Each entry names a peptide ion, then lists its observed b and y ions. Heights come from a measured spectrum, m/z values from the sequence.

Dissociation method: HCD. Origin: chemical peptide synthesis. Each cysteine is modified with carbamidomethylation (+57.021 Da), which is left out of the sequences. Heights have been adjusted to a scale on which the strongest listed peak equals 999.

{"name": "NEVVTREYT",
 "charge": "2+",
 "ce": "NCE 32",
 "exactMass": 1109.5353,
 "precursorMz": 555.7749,
 "masses": [120.066, 244.093, 283.129, 343.161, 384.698, 414.714, 442.230, 568.273, 669.320, 699.378, 768.389, 828.421, 867.457, 991.484, 996.500],
 "heights": [120, 959, 50, 450, 10, 20, 20, 120, 490, 20, 999, 100, 739, 30, 30],
 "ion": ["y1", "b2", "y2", "b3", "y6 2+", "b7 2+", "b4", "y4", "y5", "b6", "y6", "b7", "y7", "b8", "y8"]}

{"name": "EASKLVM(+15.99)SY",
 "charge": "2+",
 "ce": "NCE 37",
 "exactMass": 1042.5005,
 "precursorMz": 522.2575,
 "masses": [182.081, 201.087, 269.113, 288.119, 416.149, 416.214, 515.217, 529.298, 628.366, 756.396, 775.402, 843.428, 862.434, 914.465],
 "heights": [999, 60, 579, 20, 110, 40, 10, 70, 70, 20, 20, 60, 10, 10],
 "ion": ["y1", "b2", "y2", "b3", "y3", "b4", "y4", "b5", "b6", "y6", "b7", "y7", "b8", "y8"]}

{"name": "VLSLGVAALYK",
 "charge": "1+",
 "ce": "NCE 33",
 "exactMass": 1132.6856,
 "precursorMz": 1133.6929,
 "masses": [147.113, 213.160, 300.192, 310.176, 413.276, 423.260, 470.297, 494.297, 565.334, 569.366, 640.403, 664.403, 711.440, 721.424, 824.524, 834.508, 921.540, 987.587, 1034.625],
 "heights": [160, 200, 290, 609, 40, 480, 589, 909, 999, 290, 380, 240, 619, 509, 150, 240, 360, 50, 60],
 "ion": ["y1", "b2", "b3", "y2", "b4", "y3", "b5", "y4", "y5", "b6", "b7", "y6", "b8", "y7", "b9", "y8", "y9", "b10", "y10"]}

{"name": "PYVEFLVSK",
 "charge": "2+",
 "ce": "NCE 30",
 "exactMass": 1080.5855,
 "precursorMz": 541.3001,
 "masses": [147.113, 234.145, 261.123, 333.213, 360.192, 446.297, 492.774, 593.366, 636.303, 722.408, 749.387, 821.477, 848.455, 984.540],
 "heights": [170, 310, 759, 170, 160, 80, 10, 190, 110, 440, 120, 999, 40, 569],
 "ion": ["y1", "y2", "b2", "y3", "b3", "y4", "y8 2+", "y5", "b5", "y6", "b6", "y7", "b7", "y8"]}

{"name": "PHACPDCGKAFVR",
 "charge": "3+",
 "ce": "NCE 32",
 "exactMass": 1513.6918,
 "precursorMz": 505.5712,
 "masses": [175.119, 235.119, 274.187, 306.156, 310.698, 339.208, 339.637, 419.224, 421.256, 466.187, 476.737, 492.293, 525.263, 605.279, 620.388, 640.797, 677.409, 678.266, 709.327, 837.440, 895.319, 952.467, 1049.520, 1280.587],
 "heights": [155, 886, 28, 70, 42, 56, 56, 675, 183, 155, 56, 619, 999, 507, 99, 493, 281, 141, 310, 211, 56, 84, 661, 14],
 "ion": ["y1", "b2", "y2", "b3", "y5 2+", "y6 2+", "b6 2+", "y7 2+", "y3", "b4", "y8 2+", "y4", "y9 2+", "y10 2+", "y5", "y11 2+", "y6", "b6", "y12 2+", "y7", "b8", "y8", "y9", "y11"]}

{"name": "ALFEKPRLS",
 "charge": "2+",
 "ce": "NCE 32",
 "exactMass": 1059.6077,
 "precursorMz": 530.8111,
 "masses": [185.128, 300.695, 332.197, 365.216, 375.235, 421.748, 438.751, 461.239, 472.288, 478.290, 495.293, 600.383, 729.425, 876.494, 989.578],
 "heights": [350, 70, 140, 50, 20, 40, 829, 30, 909, 20, 280, 649, 779, 999, 20],
 "ion": ["b2", "y5 2+", "b3", "y6 2+", "y3", "b7 2+", "y7 2+", "b4", "y4", "b8 2+", "y8 2+", "y5", "y6", "y7", "y8"]}

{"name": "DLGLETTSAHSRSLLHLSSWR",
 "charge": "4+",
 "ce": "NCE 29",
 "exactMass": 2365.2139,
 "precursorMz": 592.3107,
 "masses": [175.119, 229.118, 286.140, 393.206, 399.224, 448.230, 449.748, 517.283, 528.266, 535.262, 546.294, 579.976, 613.659, 648.346, 656.673, 671.373, 694.368, 713.375, 731.375, 739.902, 775.421, 785.405, 818.937, 869.461, 898.489, 919.985, 984.506],
 "heights": [60, 240, 270, 90, 50, 20, 20, 30, 40, 80, 60, 90, 300, 120, 539, 50, 220, 999, 20, 80, 90, 50, 110, 90, 50, 150, 110],
 "ion": ["y1", "b2", "b3", "y6 2+", "b4", "y3", "y7 2+", "y13 3+", "b5", "y4", "y14 3+", "y15 3+", "y16 3+", "y5", "y17 3+", "y11 2+", "y18 3+", "y19 3+", "b20 3+", "y12 2+", "y13 2+", "y6", "y14 2+", "y15 2+", "y7", "y16 2+", "y17 2+"]}

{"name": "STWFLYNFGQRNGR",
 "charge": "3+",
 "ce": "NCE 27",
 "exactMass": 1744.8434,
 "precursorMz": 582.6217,
 "masses": [189.087, 375.166, 417.720, 474.742, 522.235, 556.273, 612.815, 686.349, 687.365, 779.389],
 "heights": [90, 50, 10, 70, 20, 410, 659, 999, 320, 589],
 "ion": ["b2", "b3", "y7 2+", "y8 2+", "b4", "y9 2+", "y10 2+", "y11 2+", "y6", "y12 2+"]}

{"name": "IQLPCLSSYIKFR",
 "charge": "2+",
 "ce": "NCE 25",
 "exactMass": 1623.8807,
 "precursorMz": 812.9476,
 "masses": [242.150, 355.234, 635.834, 692.376, 756.406, 813.462, 900.494, 1270.661, 1383.745],
 "heights": [140, 70, 160, 120, 20, 999, 20, 170, 30],
 "ion": ["b2", "b3", "y10 2+", "y11 2+", "y12 2+", "y6", "y7", "y10", "y11"]}